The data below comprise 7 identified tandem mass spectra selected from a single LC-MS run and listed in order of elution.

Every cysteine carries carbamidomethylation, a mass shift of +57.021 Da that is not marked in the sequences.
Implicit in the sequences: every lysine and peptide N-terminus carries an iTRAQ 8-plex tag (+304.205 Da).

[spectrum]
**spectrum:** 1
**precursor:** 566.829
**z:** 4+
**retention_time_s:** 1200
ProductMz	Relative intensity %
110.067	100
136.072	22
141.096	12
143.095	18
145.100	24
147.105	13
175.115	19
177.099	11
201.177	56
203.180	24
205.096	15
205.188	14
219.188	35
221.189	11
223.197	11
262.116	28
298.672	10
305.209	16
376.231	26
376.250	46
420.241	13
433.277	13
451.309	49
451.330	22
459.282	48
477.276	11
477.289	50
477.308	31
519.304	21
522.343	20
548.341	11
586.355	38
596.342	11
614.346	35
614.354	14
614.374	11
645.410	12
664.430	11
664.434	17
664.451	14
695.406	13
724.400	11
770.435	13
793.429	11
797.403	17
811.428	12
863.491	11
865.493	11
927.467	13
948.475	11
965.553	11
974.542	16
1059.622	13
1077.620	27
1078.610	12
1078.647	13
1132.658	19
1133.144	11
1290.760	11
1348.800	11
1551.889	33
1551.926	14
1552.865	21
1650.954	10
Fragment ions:
  664.43 y_3 +GKR
  1078.61 y_7
  1290.76 y_9 +LV
  1551.89 y_12 +GFG
  1650.95 y_13 +V
  376.25 b_1 +A
  477.29 b_2 +T
  614.35 b_3 +H
  770.44 b_5 +VG
  974.54 b_7 +FG
  459.28 b_2-H2O
  596.34 b_3-H2O
  298.67 b_3-H2O++
  695.41 b_4-H2O
  586.36 a_3
  262.12 int. GFG
  305.21 whole tag
Shortlist:
1. ATHVGFGLVLGEDGKR, probability 99%
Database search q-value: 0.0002

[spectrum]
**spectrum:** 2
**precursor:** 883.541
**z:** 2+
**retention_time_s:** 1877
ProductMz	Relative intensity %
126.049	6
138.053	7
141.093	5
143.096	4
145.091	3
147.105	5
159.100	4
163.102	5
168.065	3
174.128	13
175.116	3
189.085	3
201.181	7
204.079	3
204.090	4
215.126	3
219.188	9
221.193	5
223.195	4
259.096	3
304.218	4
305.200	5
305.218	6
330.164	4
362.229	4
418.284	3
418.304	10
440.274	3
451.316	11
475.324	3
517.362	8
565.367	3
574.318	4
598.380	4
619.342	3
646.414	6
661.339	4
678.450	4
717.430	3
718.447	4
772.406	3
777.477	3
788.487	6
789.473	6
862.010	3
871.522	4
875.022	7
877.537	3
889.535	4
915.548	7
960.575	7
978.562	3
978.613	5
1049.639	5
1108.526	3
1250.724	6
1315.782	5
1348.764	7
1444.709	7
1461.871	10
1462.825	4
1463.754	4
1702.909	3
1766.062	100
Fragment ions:
  451.32 y_1 +K
  565.37 y_2 +N
  678.45 y_3 +L
  877.54 y_5 +AQ
  978.61 y_6 +T
  1049.64 y_7 +A
  1348.76 y_10 +VEA
  418.30 b_1 +L
  517.36 b_2 +V
  646.41 b_3 +E
  788.49 b_5 +AA
  889.54 b_6 +T
  960.58 b_7 +A
  1315.78 b_10 +QLN
  789.47 y_4-NH3
  871.52 b_6-H2O
  875.02 prec-NH3++
Shortlist:
1. LVEAATAQLNK, probability 99%
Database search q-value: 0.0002

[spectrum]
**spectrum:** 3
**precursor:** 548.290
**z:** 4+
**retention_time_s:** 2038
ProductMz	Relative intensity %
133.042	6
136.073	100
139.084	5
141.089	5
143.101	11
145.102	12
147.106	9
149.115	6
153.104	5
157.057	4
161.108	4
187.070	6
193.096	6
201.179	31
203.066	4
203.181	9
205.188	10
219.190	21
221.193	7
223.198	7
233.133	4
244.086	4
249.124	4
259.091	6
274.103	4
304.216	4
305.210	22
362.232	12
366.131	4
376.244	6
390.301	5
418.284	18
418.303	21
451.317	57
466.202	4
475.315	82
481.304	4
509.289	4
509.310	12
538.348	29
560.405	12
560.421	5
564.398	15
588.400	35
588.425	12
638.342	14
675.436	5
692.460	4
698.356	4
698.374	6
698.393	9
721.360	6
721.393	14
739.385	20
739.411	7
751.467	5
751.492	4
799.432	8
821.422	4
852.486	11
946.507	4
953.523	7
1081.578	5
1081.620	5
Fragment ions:
  451.32 y_1 +K
  538.35 y_2 +S
  698.37 y_3 +C
  799.43 y_4 +T
  946.51 y_5 +F
  418.30 b_1 +L
  475.32 b_2 +G
  588.40 b_3 +I
  751.47 b_4 +Y
  953.52 b_6 +SD
  1081.58 b_8 +AG
  390.30 a_1
  560.41 a_3
  187.07 int. DA
  203.07 int. SD
  249.12 int. FT
  274.10 int. SDA
  366.13 int. YSD
  133.04 C(cam) immonium
  136.07 Y immonium
  305.21 whole tag
Shortlist:
1. LGIYSDAGYFTCSK, probability 99%
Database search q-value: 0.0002

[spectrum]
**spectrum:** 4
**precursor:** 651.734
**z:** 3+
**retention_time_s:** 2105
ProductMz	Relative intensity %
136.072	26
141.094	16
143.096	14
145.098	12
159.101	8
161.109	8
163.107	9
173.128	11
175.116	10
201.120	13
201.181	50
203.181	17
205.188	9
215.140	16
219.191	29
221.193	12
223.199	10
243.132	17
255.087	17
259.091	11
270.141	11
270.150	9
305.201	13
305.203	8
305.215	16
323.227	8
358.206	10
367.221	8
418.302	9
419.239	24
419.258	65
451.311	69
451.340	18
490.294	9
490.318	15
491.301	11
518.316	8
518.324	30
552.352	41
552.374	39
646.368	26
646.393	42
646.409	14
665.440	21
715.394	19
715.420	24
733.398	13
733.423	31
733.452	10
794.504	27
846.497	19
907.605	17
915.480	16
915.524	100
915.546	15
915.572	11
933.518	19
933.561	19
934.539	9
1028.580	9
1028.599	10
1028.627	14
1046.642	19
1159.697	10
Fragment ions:
  451.31 y_1 +K
  552.37 y_2 +T
  665.44 y_3 +I
  794.50 y_4 +E
  419.26 b_1 +N
  518.32 b_2 +V
  646.39 b_3 +Q
  733.42 b_4 +S
  846.50 b_5 +L
  933.52 b_6 +S
  1159.70 b_8 +IL
  715.39 b_4-H2O
  915.52 b_6-H2O
  1028.60 b_7-H2O
  215.14 int. IT
  243.13 int. LE
  305.22 whole tag
Shortlist:
1. NVQSLSILEITK, probability 99%
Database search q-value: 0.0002

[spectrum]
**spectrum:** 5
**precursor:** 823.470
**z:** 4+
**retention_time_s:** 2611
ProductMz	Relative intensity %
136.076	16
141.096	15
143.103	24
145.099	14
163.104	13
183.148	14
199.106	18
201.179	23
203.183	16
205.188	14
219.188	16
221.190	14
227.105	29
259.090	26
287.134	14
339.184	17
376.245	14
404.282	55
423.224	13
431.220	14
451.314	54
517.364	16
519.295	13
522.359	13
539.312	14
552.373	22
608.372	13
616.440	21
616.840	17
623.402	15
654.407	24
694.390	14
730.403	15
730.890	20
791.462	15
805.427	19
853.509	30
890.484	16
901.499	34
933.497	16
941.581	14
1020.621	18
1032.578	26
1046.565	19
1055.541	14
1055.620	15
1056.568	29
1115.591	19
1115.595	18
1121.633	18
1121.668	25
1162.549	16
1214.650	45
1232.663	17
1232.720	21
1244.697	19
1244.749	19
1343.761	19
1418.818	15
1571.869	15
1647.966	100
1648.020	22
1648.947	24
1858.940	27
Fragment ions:
  451.31 y_1 +K
  552.37 y_2 +T
  623.40 y_3 +A
  853.51 y_5 +TE
  404.28 b_1 +V
  1121.63 b_8
  1418.82 b_11 +PSI
Shortlist:
1. VDISTSITPSIPGANNPVTVGITEATK, probability 90%
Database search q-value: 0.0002

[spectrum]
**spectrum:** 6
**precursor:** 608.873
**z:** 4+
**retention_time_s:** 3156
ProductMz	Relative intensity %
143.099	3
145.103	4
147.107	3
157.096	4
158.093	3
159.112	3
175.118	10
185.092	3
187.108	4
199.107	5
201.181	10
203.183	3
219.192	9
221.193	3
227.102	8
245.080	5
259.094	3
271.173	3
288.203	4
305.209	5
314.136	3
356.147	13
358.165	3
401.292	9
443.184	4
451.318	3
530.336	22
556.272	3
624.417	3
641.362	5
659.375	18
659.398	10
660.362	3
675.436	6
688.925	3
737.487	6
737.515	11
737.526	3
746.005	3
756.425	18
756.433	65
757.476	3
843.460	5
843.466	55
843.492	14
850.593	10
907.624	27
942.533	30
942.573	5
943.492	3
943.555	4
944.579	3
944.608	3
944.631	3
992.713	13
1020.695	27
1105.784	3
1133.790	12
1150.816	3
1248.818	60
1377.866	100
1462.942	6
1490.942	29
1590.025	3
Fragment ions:
  175.12 y_1 +R
  288.20 y_2 +L
  401.29 y_3 +L
  530.34 y_4 +E
  659.38 y_5 +E
  756.43 y_6 +P
  843.46 y_7 +S
  942.53 y_8 +V
  737.52 b_1 +K
  850.59 b_2 +L
  907.62 b_3 +G
  1020.70 b_4 +L
  1133.79 b_5 +I
  1248.82 b_6 +D
  1377.87 b_7 +E
  1490.94 b_8 +I
  1590.03 b_9 +V
  158.09 y_1-NH3
  271.17 y_2-NH3
  641.36 y_5-H2O
  943.56 b_12-NH3++
  992.71 a_4
  1462.94 a_8
  157.10 int. SP-CO
  159.11 int. VS-CO
  185.09 int. SP
  187.11 int. VS
  199.11 int. PE-CO
  227.10 int. PE
  259.09 int. EE
  314.14 int. SPE
  356.15 int. PEE
Shortlist:
1. KLGLIDEIVSPEELLR, probability 99%
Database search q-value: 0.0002

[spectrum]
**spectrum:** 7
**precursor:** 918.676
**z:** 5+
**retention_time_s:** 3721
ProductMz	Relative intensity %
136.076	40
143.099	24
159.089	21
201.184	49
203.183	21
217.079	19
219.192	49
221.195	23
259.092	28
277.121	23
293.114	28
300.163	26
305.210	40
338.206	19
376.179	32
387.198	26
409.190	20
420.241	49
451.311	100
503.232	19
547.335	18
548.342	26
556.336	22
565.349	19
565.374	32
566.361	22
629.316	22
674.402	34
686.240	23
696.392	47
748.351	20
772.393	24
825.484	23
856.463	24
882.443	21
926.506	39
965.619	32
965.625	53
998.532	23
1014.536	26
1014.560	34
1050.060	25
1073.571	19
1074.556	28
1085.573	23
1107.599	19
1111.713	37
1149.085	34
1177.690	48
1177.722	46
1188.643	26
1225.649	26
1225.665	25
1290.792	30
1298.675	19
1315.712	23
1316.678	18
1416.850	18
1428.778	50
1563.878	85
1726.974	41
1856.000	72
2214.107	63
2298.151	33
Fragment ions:
  451.31 y_1 +K
  696.39 y_3 +MN
  926.51 y_5 +TE
  1073.57 y_6 +F
  420.24 b_1 +D
  965.63 b_3 +KL
  1177.69 b_5 +PD
  1290.79 b_6 +I
  674.40 b_7++ +G
  1563.88 b_9 +SE
  1726.97 b_10 +Y
  1856.00 b_11 +E
  1014.54 b_13++ +GD
  1050.06 b_14++ +A
  2214.11 b_15 +D
  548.34 y_2-NH3
  1416.85 b_8-H2O
  2298.15 b_16-NH3
  1149.09 b_16-H2O++
  277.12 int. EF
  293.11 int. EY
  136.08 Y immonium
Shortlist:
1. DKLPDIGSEYEGDADTVSDAVEFVLQNFTEMNK, probability 90%
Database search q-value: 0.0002

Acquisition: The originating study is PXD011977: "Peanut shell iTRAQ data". Species of origin: Arachis hypogaea. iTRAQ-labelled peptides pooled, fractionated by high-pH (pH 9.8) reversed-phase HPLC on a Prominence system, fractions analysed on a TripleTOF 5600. The sample: run type: fraction series; material: shell; extract: high-pH reversed-phase peptide fraction; itraq channels: mixed treatment conditions. The proteins had been digested by trypsin. Measured on TripleTOF 5600.